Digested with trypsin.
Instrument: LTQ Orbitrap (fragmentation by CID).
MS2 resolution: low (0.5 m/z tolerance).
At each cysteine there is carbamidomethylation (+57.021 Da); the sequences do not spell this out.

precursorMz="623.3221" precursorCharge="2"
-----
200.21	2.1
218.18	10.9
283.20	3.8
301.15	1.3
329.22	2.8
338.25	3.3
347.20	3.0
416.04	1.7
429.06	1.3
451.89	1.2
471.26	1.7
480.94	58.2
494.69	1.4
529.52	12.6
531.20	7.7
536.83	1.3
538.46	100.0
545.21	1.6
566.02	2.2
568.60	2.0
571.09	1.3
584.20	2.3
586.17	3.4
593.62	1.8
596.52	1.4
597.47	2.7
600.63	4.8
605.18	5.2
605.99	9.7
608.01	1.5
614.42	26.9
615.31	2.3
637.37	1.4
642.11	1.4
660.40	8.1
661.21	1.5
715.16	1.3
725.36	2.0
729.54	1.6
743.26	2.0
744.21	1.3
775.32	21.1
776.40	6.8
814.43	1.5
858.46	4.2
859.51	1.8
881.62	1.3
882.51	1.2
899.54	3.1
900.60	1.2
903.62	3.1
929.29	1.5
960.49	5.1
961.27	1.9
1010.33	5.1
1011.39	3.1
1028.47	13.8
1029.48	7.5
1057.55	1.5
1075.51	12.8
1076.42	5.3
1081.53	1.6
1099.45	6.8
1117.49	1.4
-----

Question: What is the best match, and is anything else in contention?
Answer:
* GIDGKDEAIEAK	high, 99%

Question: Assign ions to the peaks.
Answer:
ion	m/z
y2-H2O+	200.21
y2+	218.18
y3-H2O+	329.22
y3+	347.20
y9++	480.94
y10-H2O++	529.52
y5+	531.20
y10++	538.46
b6+	586.17
parent-H2O++	614.42
y6+	660.40
y6+ M+1	661.21
y7+	775.32
y7+ M+1	776.40
b9+	899.54
b9+ M+1	900.60
y8+	903.62
y9+	960.49
b10-H2O+	1010.33
b10+	1028.47
b10+ M+1	1029.48
y10+	1075.51
y10+ M+1	1076.42
b11+	1099.45